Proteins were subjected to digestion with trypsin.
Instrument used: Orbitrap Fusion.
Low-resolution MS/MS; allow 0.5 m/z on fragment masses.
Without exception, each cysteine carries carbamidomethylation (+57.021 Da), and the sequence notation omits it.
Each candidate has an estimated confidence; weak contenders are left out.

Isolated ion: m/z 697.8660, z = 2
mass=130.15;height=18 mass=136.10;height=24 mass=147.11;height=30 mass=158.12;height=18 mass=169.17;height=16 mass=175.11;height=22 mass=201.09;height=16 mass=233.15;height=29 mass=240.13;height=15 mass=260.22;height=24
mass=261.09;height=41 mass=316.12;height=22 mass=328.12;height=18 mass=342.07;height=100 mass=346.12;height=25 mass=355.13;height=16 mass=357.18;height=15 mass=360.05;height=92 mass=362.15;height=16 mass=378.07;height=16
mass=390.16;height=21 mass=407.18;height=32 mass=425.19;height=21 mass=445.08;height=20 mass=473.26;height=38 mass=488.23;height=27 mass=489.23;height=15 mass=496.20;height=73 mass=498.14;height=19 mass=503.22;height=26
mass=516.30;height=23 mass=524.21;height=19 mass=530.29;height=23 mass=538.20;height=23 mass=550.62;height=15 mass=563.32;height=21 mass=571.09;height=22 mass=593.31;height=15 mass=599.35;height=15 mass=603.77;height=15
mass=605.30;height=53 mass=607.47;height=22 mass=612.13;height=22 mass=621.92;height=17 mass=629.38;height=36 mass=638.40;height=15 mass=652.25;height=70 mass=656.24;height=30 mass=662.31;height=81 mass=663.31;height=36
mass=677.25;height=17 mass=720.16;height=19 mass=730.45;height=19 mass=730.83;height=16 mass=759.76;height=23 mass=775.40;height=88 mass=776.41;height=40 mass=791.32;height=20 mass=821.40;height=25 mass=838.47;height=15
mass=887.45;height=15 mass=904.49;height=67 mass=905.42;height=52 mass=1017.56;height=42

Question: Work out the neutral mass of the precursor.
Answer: Using (m/z − 1.00728) × 2, the mass is 1393.717 Da.

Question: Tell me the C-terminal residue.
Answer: K = lysine.

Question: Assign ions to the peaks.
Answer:
- y1, 147.11
- y2, 260.22
- b3-18, 360.05
- b3, 378.07
- y3-17, 390.16
- y3, 407.18
- b4-18, 473.26
- y5, 605.30
- y6, 662.31
- y6 isotope, 663.31
- y7, 775.40
- y7 isotope, 776.41
- b8 or y8-17, 887.45
- y8, 904.49
- y9, 1017.56

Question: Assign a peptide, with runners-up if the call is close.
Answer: ETM(+15.99)LELGPTFIK
P(correct): 0.99

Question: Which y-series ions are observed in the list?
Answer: y1, y2, y3, y5, y6, y7, y8 and y9.

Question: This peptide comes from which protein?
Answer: ABC-1 (Tery_3425, Q10Z03), residues 72 to 83.

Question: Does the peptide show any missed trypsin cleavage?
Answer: The peptide contains none.